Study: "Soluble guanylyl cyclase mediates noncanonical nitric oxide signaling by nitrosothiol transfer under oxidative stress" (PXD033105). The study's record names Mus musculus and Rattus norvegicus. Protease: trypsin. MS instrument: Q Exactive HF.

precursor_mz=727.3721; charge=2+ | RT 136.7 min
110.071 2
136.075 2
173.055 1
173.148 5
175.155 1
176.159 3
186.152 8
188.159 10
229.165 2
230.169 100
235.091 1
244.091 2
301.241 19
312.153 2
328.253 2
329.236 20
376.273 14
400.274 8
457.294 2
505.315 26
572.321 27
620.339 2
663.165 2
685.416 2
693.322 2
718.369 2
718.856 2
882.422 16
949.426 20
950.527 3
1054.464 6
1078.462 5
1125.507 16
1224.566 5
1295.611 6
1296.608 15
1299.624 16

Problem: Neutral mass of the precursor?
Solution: M = (m/z − 1.00728) × 2 = 1452.730 Da.

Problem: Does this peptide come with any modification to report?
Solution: Yes. Present: a TMT 6/10/11-plex tag on the N-terminus, methylthio (MMTS) blocking on C5 and a TMT 6/10/11-plex tag on K9.

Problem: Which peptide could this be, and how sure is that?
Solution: (tmt)-VAGDC(mmts)LDEK(tmt)
Assignment confidence: secure, 99%

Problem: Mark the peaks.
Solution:
mz,ion
173.055,internal GD
230.169,whole tag
244.091,internal AGD
301.241,a1
329.236,b1
376.273,y1
400.274,b2
457.294,b3
505.315,y2
572.321,b4
620.339,y3
718.369,p-H2O²⁺
718.856,p-NH3²⁺
882.422,y5
949.426,b7
1054.464,y7
1078.462,b8
1125.507,y8